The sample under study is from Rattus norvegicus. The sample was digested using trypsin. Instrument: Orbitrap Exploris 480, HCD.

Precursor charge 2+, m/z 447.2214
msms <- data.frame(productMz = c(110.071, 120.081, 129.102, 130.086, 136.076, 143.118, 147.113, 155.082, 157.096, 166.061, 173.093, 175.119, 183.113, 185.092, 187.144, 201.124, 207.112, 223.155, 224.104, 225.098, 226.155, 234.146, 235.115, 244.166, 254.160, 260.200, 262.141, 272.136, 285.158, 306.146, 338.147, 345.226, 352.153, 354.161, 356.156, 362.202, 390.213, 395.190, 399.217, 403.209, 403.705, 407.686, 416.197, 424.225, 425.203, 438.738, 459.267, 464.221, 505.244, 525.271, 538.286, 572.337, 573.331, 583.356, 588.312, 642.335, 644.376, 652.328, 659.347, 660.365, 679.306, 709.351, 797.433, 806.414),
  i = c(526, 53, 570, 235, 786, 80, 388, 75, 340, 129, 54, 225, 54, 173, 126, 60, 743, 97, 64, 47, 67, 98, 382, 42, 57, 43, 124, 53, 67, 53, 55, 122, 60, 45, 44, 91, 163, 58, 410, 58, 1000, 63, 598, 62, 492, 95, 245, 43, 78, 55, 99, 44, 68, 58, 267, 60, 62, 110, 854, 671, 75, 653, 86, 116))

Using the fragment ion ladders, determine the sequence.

The precursor has m/z 447.2214 and charge 2+, which gives a neutral mass of 892.428 Da.

y series, C-terminal residue first, counted from water plus a proton (19.018):
y1 147.113: +128.095 = K
y2 262.141: +115.028 = D
y3 425.203: +163.062 = Y
y4 538.286: +113.083 = L/I
y5 652.328: +114.042 = N
y6 709.351: +57.023 = G
Between the last y ion and the whole peptide (MH+): 184.08 = maybe P + S; order not shown

b series, N-terminal end first, starting from the mass of a proton (1.007):
b2 185.092: +184.085 = maybe P + S; order not shown
b4 356.156: +171.064 = maybe G + N; order not shown

Partial sequence: {184.085}GNLYDK. L = Leu or Ile.

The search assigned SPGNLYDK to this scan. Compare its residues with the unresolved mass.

184.085 Da is SP, whose residues add up to 184.085.
The peptide's calculated mass is 892.429 Da.

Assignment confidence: 99%
Peaks accounted for: 129.10 = y1-H2O, 130.09 = y1-NH3, 136.08 = Y immonium, 147.11 = y1, 157.10 = a2, 185.09 = b2, 224.10 = b3-H2O, 262.14 = y2, 285.16 = internal GNL, 338.15 = b4-H2O, 356.16 = b4, 395.19 = y7-NH3^2+, 403.71 = y7^2+, 425.20 = y3, 538.29 = y4, 652.33 = y5, 709.35 = y6